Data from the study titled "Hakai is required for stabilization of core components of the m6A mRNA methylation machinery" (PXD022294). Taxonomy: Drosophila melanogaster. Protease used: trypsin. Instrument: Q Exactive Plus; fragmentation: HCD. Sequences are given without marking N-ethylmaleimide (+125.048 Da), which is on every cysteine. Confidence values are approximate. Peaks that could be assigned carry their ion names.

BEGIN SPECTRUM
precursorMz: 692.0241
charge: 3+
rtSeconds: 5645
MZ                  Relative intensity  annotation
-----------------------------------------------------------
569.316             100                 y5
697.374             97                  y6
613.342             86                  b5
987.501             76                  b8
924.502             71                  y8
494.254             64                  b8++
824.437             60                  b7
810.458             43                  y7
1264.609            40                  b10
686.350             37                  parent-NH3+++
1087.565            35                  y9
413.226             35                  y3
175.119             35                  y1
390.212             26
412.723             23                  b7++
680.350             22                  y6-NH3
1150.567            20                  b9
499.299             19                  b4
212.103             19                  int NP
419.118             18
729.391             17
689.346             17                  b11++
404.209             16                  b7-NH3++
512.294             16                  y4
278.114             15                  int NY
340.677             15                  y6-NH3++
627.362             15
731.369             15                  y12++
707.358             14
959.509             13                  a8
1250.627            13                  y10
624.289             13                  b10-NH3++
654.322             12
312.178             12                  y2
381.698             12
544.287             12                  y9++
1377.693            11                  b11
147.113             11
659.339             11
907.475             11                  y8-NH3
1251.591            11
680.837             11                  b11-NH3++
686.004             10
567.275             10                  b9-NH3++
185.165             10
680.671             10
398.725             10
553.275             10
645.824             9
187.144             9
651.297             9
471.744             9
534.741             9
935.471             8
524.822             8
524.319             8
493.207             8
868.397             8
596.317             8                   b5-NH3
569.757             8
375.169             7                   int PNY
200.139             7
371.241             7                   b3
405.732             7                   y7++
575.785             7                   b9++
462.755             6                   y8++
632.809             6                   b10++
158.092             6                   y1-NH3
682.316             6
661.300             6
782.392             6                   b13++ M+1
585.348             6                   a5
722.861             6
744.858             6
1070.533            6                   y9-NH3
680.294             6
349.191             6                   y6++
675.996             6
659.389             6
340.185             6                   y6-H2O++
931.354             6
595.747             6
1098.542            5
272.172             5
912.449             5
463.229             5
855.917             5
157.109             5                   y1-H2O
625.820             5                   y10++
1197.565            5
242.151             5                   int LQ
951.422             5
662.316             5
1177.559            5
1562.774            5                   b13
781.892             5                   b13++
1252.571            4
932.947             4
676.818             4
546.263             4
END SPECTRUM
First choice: RLTQNPNYYNLQGVTHR, firm, 99%
Mods: none | Chemical formula: C90H140N30O27 | Precursor mass error: +0.0 ppm | Matched intensity: 74% | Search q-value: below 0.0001 | From protein: U5 small nuclear ribonucleoprotein 200 kDa helicase (Brr2, Q9VUV9) | Position in protein: 1762-1778 | Neutral mass: 2073.050 Da | Residues the ladder does not order: R1-T3, P6-N7